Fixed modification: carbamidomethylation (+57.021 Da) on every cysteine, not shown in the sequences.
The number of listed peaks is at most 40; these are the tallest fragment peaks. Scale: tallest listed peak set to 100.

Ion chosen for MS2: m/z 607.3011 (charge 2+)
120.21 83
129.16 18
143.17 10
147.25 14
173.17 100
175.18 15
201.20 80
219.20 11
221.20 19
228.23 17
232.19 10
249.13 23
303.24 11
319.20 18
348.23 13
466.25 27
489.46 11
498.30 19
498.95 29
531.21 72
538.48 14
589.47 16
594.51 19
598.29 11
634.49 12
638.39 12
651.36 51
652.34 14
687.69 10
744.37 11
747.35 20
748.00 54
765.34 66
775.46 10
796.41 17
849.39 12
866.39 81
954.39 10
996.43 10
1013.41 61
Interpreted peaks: y1 (175.18) | y2 (232.19) | y3 (319.20) | y4 (466.25) | y6 (651.36) | y7 (765.34) | y8 (866.39) | y9 (1013.41) | b2 (201.20) | b3 (348.23) | y7-H2O (747.35) | y8-NH3 (849.39) | y9-NH3 (996.43) | y9-H2O^2 (498.30) | a2 (173.17) | precursor-H2O^2 (598.29) | immonium F (120.21) | y6 13C (652.34)
Matches:
- SLFTNGQFSGR	near certain
Mods: none; Calculated mass: 1212.5887 Da; Explained intensity: 62%; Backbone bonds with an ion: 8 of 10; Source protein: Putative major capsid protein (SPN3US_0075, G5DEG8); Location: 383-393; Protein's organism: Salmonella phage; Termini: one end was not made by the enzyme; Order not fixed by the main ion series: S1-L2, G6-Q7

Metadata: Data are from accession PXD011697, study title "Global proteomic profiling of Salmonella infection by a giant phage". Source species: Salmonella phage SPN3US. Sample details: material: cells; medium: M9CA medium with glucose. Proteolytic enzyme: trypsin. The peptides were measured on Orbitrap Fusion Lumos. The fragment scans are low resolution (about ±0.5 m/z).